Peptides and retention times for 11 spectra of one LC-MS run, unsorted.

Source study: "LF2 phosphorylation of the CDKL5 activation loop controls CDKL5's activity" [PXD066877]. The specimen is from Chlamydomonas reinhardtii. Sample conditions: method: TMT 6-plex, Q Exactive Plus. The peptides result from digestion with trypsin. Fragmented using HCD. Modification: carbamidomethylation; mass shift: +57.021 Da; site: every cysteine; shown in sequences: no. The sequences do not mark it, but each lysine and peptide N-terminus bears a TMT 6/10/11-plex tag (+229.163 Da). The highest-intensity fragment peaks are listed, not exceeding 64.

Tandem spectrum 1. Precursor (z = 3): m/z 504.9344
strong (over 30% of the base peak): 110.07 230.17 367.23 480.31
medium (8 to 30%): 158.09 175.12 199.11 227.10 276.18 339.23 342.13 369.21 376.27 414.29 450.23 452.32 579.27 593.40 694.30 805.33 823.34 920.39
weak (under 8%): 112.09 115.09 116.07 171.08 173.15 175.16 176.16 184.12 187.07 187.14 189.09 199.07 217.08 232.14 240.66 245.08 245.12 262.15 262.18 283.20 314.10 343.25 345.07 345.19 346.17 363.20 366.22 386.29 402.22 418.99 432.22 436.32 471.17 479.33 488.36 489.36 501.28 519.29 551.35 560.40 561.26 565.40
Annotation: 367.23 (b1) | 480.31 (b2) | 230.17 (intact tag) | 110.07 (immonium H) | 694.30 (y6) | 579.27 (y5) | 823.34 (y7) | 199.11 (internal PE-CO) | 920.39 (y8) | 450.23 (y4) | 175.12 (y1) | 593.40 (b3) | 339.23 (a1) | 452.32 (a2) | 227.10 (internal PE) | 342.13 (internal PED) | 805.33 (y7-H2O) | 158.09 (y1-NH3) | 245.12 (y2-NH3) | 262.15 (y2) | 112.09 (immonium R-NH3) | 561.26 (y5-H2O) | 565.40 (a3) | 245.08 (internal ED) | 171.08 (internal ST-H2O) | 217.08 (internal ES) | 184.12 (b1^2) | 363.20 (y3) | 240.66 (b2^2) | 199.07 (internal ES-H2O) | 346.17 (y3-NH3) | 471.17 (internal PEDE) | 432.22 (y4-H2O) | 189.09 (internal ST)
Sequence: HLLPEDESTSR (0.99)
Eluted at 164.7 min

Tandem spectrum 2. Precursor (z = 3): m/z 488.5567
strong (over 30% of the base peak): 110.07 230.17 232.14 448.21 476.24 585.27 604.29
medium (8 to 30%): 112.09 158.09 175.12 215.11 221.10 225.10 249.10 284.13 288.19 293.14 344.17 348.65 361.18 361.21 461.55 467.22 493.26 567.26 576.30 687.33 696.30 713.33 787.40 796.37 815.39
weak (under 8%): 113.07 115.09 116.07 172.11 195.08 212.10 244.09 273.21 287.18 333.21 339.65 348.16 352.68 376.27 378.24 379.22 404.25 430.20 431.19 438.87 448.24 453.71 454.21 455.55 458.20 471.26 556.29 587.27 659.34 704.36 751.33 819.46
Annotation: 476.24 (b2) | 448.21 (y4) | 110.07 (immonium H) | 604.29 (b3) | 585.27 (y5) | 232.14 (y2) | 230.17 (intact tag) | 175.12 (y1) | 293.14 (y5^2) | 361.21 (b1) | 687.33 (b4-CH4SO) | 361.18 (y3) | 467.22 (p-CH4SO^3) | 696.30 (y6-NH3) | 815.39 (b5-CH4SO) | 112.09 (immonium R-NH3) | 158.09 (y1-NH3) | 713.33 (y6) | 215.11 (y2-NH3) | 576.30 (a3) | 796.37 (y7-CH4SO) | 284.13 (y5-H2O^2) | 348.65 (y6-NH3^2) | 225.10 (internal HS) | 567.26 (y5-H2O) | 333.21 (a1) | 431.19 (y4-NH3) | 587.27 (b3-NH3) | 448.24 (a2) | 348.16 (y6-H2O^2) | 244.09 (internal DQ) | 430.20 (y4-H2O) | 751.33 (b4)
Sequence: MDQM[Oxidation]QHSEGR (0.99)
Eluted at 85.4 min

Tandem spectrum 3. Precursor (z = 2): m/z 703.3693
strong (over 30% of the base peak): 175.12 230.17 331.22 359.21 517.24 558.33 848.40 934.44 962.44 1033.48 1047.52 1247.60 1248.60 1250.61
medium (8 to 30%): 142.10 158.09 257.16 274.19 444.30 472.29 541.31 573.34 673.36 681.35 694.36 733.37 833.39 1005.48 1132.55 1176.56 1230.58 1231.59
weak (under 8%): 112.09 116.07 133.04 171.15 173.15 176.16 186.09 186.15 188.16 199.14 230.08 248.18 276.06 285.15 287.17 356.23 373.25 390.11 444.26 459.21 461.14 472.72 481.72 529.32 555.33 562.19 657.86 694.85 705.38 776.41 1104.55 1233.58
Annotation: 558.33 (y5) | 175.12 (y1) | 848.40 (b5) | 359.21 (b1) | 1033.48 (b7) | 230.17 (intact tag) | 1047.52 (y9) | 962.44 (b6) | 934.44 (y8) | 331.22 (a1) | 573.34 (b3) | 472.29 (b2) | 1132.55 (b8) | 257.16 (y2-NH3) | 733.37 (b4) | 1005.48 (a7) | 444.30 (y4) | 158.09 (y1-NH3) | 833.39 (y7) | 541.31 (y5-NH3) | 694.36 (p-H2O^2) | 673.36 (y6) | 274.19 (y2) | 285.15 (internal NAV) | 112.09 (immonium R-NH3) | 390.11 (internal CDN) | 694.85 (p-NH3^2) | 1104.55 (a8) | 555.33 (b3-H2O) | 276.06 (internal CD) | 230.08 (internal DN) | 186.09 (internal NA) | 356.23 (y3-NH3) | 133.04 (immonium C(cam)) | 461.14 (internal CDNA) | 459.21 (y8-NH3^2) | 373.25 (y3) | 705.38 (a4) | 171.15 (internal VV-CO) | 199.14 (internal VV)
Sequence: ELTCDNAVVR (0.99)
Eluted at 189.1 min

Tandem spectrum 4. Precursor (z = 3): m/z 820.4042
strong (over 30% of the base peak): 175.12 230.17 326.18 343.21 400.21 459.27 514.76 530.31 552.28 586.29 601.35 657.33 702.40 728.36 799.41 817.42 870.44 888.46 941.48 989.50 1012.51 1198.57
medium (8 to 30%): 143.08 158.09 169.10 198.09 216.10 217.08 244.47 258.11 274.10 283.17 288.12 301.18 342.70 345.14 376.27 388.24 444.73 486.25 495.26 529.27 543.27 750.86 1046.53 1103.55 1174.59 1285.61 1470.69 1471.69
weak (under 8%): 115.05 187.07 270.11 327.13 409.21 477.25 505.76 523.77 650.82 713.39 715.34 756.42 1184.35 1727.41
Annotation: 343.21 (y3) | 817.42 (b7) | 601.35 (b5) | 530.31 (b4) | 888.46 (b8) | 586.29 (y6) | 870.44 (y10) | 728.36 (y8) | 657.33 (y7) | 799.41 (y9) | 941.48 (y11) | 175.12 (y1) | 230.17 (intact tag) | 1012.51 (y12) | 326.18 (y3-NH3) | 459.27 (b3) | 989.50 (b9) | 400.21 (y9^2) | 1198.57 (y14) | 702.40 (b6) | 1103.55 (b11) | 1285.61 (y15) | 1174.59 (b12) | 529.27 (y5) | 216.10 (internal TGG) | 258.11 (internal GEA) | 158.09 (y1-NH3) | 143.08 (internal AA) | 388.24 (b2) | 345.14 (internal DATG) | 1046.53 (b10) | 169.10 (internal PA) | 1471.69 (y18 13C) | 288.12 (internal ATD) | 274.10 (internal SGE) | 1470.69 (y18) | 198.09 (internal TGG-H2O) | 217.08 (internal TD) | 270.11 (internal ATD-H2O) | 187.07 (internal DA) | 115.05 (internal GG)
Sequence: SAAAATDATGGASGEAAAAAAGGEPAR (0.99)
Eluted at 204.0 min

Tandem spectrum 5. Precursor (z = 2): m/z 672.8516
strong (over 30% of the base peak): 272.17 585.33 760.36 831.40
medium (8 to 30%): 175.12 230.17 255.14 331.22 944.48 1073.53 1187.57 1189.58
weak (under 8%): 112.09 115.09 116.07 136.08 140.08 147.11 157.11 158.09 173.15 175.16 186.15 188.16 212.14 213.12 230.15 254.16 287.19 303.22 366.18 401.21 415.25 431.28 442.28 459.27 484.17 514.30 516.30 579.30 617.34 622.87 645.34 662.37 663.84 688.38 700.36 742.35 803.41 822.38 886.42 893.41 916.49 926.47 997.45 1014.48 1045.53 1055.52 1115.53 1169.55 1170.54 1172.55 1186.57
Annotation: 272.17 (y2) | 760.36 (b5) | 585.33 (y5) | 831.40 (b6) | 255.14 (y2-NH3) | 1073.53 (b8) | 175.12 (y1) | 230.17 (intact tag) | 944.48 (b7) | 331.22 (b1) | 459.27 (b2) | 886.42 (y8) | 645.34 (b4) | 916.49 (a7) | 1045.53 (a8) | 158.09 (y1-NH3) | 303.22 (a1) | 700.36 (y6) | 1014.48 (y9) | 516.30 (b3) | 254.16 (y2-H2O) | 617.34 (a4) | 112.09 (immonium R-NH3) | 663.84 (p-H2O^2) | 803.41 (a6) | 742.35 (b5-H2O) | 401.21 (y3) | 926.47 (b7-H2O) | 514.30 (y4) | 431.28 (a2) | 157.11 (y1-H2O) | 997.45 (y9-NH3) | 1055.52 (b8-H2O)
Sequence: TQGEDALEPR (0.99)
Eluted at 163.1 min

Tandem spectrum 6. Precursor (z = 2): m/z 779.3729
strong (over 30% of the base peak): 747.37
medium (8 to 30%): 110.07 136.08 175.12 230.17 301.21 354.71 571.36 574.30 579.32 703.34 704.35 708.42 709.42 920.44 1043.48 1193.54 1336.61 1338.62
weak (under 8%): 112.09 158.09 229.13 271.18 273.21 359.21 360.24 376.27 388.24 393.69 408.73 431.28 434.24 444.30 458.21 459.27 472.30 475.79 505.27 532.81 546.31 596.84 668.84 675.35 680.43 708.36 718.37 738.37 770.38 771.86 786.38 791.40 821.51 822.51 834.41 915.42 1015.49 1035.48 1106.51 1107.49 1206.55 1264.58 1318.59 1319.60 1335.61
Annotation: 747.37 (p-CH4SO^2) | 230.17 (intact tag) | 574.30 (b4) | 175.12 (y1) | 920.44 (y7-CH4SO) | 703.34 (b5) | 1193.54 (y10-CH4SO) | 136.08 (immonium Y) | 1043.48 (b8-CH4SO) | 579.32 (y4) | 301.21 (b1) | 786.38 (b6-CH4SO) | 915.42 (b7-CH4SO) | 273.21 (a1) | 791.40 (y6-CH4SO) | 675.35 (a5) | 388.24 (b2) | 1035.48 (y8-CH4SO) | 158.09 (y1-NH3) | 459.27 (b3) | 271.18 (y2-NH3) | 1206.55 (b9-CH4SO) | 546.31 (a4) | 1107.49 (b8) | 1106.51 (y9-CH4SO) | 434.24 (y3-NH3) | 708.36 (y5) | 431.28 (a3) | 360.24 (a2) | 112.09 (immonium R-NH3)
Sequence: ASADEM[Oxidation]EQYLR (0.99)
Eluted at 186.9 min

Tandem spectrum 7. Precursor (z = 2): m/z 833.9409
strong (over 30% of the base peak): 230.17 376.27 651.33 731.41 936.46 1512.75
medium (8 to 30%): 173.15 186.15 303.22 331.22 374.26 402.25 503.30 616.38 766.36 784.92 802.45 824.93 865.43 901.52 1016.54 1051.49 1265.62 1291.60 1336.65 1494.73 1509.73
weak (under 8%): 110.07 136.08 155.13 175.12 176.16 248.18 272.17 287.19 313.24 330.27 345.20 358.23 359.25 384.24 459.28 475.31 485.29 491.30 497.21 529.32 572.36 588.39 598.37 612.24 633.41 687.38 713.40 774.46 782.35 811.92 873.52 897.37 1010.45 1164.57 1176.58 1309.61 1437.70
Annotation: 230.17 (intact tag) | 376.27 (y1) | 731.41 (b5) | 651.33 (y3) | 936.46 (y6) | 503.30 (b3) | 331.22 (b1) | 402.25 (b2) | 1016.54 (b8) | 802.45 (b6) | 766.36 (y4) | 901.52 (b7) | 1051.49 (y7) | 1291.60 (b10) | 824.93 (p-H2O^2) | 303.22 (a1) | 616.38 (b4) | 865.43 (y5) | 1265.62 (y9) | 1336.65 (y10) | 374.26 (a2) | 1164.57 (y8) | 491.30 (y2) | 475.31 (a3) | 588.39 (a4) | 485.29 (b3-H2O) | 713.40 (b5-H2O) | 384.24 (b2-H2O) | 598.37 (b4-H2O) | 873.52 (a7) | 359.25 (y1-NH3) | 1176.58 (b9) | 774.46 (a6)
Sequence: TATLDAVDCDK (0.99)
Eluted at 224.6 min

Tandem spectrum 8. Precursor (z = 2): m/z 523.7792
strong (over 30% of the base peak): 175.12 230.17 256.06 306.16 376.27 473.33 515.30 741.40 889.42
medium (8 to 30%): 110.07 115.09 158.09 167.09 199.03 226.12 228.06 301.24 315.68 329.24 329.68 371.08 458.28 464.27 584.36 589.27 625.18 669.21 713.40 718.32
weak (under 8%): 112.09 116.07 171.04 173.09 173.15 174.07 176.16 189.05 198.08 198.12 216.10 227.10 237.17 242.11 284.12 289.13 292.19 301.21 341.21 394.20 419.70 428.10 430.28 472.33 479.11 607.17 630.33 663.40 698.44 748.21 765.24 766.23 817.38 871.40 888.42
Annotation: 306.16 (y2) | 230.17 (intact tag) | 741.40 (b5) | 175.12 (y1) | 515.30 (b3) | 589.27 (y5) | 713.40 (a5) | 458.28 (b2) | 158.09 (y1-NH3) | 329.24 (b1) | 301.24 (a1) | 718.32 (y6) | 289.13 (y2-NH3) | 112.09 (immonium R-NH3) | 284.12 (internal EGP) | 430.28 (a2)
Sequence: VEGPEMR (0.98)
Eluted at 157.8 min

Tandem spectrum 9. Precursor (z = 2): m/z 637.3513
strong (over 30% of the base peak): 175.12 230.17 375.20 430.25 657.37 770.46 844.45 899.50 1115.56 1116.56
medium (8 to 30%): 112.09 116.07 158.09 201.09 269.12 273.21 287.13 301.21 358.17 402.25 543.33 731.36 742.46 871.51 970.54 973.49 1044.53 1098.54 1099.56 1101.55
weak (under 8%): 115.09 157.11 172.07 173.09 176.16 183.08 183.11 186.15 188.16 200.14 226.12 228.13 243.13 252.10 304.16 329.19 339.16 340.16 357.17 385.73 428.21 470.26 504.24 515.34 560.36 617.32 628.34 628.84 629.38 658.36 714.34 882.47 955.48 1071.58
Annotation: 657.37 (b4) | 175.12 (y1) | 899.50 (b6) | 230.17 (intact tag) | 430.25 (b2) | 375.20 (y3) | 770.46 (b5) | 844.45 (y7) | 543.33 (b3) | 301.21 (b1) | 973.49 (y8) | 970.54 (b7) | 158.09 (y1-NH3) | 273.21 (a1) | 742.46 (a5) | 201.09 (internal EA) | 731.36 (y6) | 871.51 (a6) | 402.25 (a2) | 287.13 (y2-NH3) | 358.17 (y3-NH3) | 112.09 (immonium R-NH3) | 629.38 (a4) | 228.13 (internal LN) | 357.17 (internal ELN) | 714.34 (y6-NH3) | 628.84 (p-NH3^2) | 617.32 (y5) | 173.09 (internal EA-CO) | 243.13 (internal EL) | 628.34 (p-H2O^2) | 504.24 (y4) | 515.34 (a3) | 339.16 (internal ELN-H2O) | 882.47 (b6-NH3) | 157.11 (y1-H2O) | 304.16 (y2) | 470.26 (internal ELNL) | 955.48 (y8-H2O) | 183.08 (internal EA-H2O) | 428.21 (internal NLEA) | 200.14 (internal LN-CO)
Sequence: AELNLEAER (0.99)
Eluted at 210.9 min

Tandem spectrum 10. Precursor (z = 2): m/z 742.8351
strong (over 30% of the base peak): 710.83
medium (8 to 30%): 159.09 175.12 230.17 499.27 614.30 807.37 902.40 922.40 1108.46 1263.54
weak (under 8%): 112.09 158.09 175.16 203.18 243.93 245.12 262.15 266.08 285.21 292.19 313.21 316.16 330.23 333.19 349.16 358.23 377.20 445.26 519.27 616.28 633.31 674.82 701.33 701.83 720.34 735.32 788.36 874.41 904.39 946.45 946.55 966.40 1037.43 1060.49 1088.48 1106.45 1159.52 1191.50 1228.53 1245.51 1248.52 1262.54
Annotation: 710.83 (p-CH4SO^2) | 807.37 (y7) | 230.17 (intact tag) | 614.30 (b4-CH4SO) | 922.40 (y8) | 159.09 (immonium W) | 1108.46 (y10) | 902.40 (b7-CH4SO) | 175.12 (y1) | 499.27 (b3-CH4SO) | 966.40 (b7) | 245.12 (y2-NH3) | 788.36 (b6-CH4SO) | 1088.48 (b8-CH4SO) | 1037.43 (y9) | 158.09 (y1-NH3) | 720.34 (y6) | 316.16 (y3-NH3) | 377.20 (b1) | 1159.52 (b9-CH4SO) | 701.33 (b5-CH4SO) | 112.09 (immonium R-NH3) | 519.27 (y4) | 333.19 (y3) | 616.28 (y5-NH3) | 633.31 (y5) | 904.39 (y8-H2O) | 262.15 (y2)
Sequence: M[Oxidation]ADDSSNWASR (0.99)
Eluted at 159.0 min

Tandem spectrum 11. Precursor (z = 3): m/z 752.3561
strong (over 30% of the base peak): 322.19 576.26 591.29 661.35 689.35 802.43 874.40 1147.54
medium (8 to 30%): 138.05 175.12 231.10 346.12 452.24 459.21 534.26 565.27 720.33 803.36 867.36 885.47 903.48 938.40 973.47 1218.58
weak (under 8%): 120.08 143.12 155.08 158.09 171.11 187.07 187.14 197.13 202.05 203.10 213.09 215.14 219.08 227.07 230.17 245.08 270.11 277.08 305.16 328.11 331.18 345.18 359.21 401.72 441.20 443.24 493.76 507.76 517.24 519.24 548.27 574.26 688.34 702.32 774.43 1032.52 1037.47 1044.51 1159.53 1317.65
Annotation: 689.35 (b4) | 322.19 (y2) | 802.43 (b5) | 874.40 (y8-CH4SO) | 576.26 (b3) | 591.29 (y5) | 1147.54 (b8) | 661.35 (a4) | 346.12 (internal TED) | 720.33 (y6) | 1218.58 (b9) | 938.40 (y8) | 803.36 (y7-CH4SO) | 175.12 (y1) | 903.48 (b6) | 973.47 (y9-CH4SO) | 885.47 (b6-H2O) | 231.10 (internal TE) | 534.26 (y4) | 867.36 (y7) | 459.21 (internal LTED) | 215.14 (internal LT) | 519.24 (b2) | 359.21 (b1) | 213.09 (internal PD) | 197.13 (internal LT-H2O) | 1044.51 (y10-CH4SO) | 1159.53 (y11-CH4SO) | 245.08 (internal ED) | 230.17 (intact tag) | 1032.52 (b7) | 702.32 (y6-H2O) | 203.10 (internal TE-CO) | 305.16 (y2-NH3) | 774.43 (a5) | 574.26 (y5-NH3) | 219.08 (internal AM[Oxidation]) | 155.08 (internal GP) | 277.08 (internal M[Oxidation]E) | 328.11 (internal TED-H2O) | 143.12 (internal GI-CO) | 1037.47 (y9) | 120.08 (immonium F) | 187.07 (internal DA) | 158.09 (y1-NH3) | 270.11 (internal GPD) | 227.07 (internal ED-H2O) | 171.11 (internal GI) | 517.24 (y4-NH3) | 1317.65 (b10) | 187.14 (internal LT-CO) | 548.27 (a3)
Sequence: ECGILTEDAVAM[Oxidation]EGPDFR (0.99)
Eluted at 231.6 min